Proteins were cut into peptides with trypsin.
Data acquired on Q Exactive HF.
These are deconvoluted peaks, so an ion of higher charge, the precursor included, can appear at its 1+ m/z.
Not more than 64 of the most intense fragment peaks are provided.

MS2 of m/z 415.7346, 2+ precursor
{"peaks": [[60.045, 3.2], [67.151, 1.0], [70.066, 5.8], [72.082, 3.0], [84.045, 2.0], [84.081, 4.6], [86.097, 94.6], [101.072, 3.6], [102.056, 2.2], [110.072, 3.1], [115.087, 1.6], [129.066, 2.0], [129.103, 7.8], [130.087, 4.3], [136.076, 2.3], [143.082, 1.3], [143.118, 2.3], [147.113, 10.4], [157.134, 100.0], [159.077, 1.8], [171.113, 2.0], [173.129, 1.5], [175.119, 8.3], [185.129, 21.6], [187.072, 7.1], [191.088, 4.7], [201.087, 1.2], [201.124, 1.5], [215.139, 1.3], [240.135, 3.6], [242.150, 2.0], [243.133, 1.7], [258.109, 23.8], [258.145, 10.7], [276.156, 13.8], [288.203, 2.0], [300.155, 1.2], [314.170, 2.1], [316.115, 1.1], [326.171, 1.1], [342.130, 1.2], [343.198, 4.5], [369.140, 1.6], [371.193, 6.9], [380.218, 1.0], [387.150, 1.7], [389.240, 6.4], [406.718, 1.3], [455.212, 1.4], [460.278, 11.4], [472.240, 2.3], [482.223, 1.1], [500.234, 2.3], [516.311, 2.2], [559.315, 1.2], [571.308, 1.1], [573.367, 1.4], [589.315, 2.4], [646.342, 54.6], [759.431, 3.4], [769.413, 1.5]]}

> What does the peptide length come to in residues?
Peptide length = 8 residues.

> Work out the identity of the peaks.
147.11 (y1), 276.16 (y2), 389.24 (y3), 460.28 (y4), 589.32 (y5), 646.34 (y6), 759.43 (y7), 380.22 (y7++), 185.13 (b2), 242.15 (b3), 371.19 (b4), 129.10 (y1-H2O), 130.09 (y1-NH3), 258.15 (y2-H2O), 571.31 (y5-H2O), 157.13 (a2), 343.20 (a4), 143.12 (internal-LG-CO), 159.08 (internal-GE-CO), 171.11 (internal-LG), 187.07 (internal-GE), 201.09 (internal-EA), 215.14 (internal-LE-CO), 243.13 (internal-LE), 258.11 (internal-GEA), 300.16 (internal-LGE), 314.17 (internal-EAL), 84.05 (imm. E-H2O), 84.08 (imm. K-NH3), 86.10 (imm. L/I), 102.06 (imm. E)

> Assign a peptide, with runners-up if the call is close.
ALGEALEK
Confidence: near certain
Other candidates: none close

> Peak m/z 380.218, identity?
The identity of the m/z 380.218 peak is y7++: the last 7 residues (LGEALEK), charge 2+.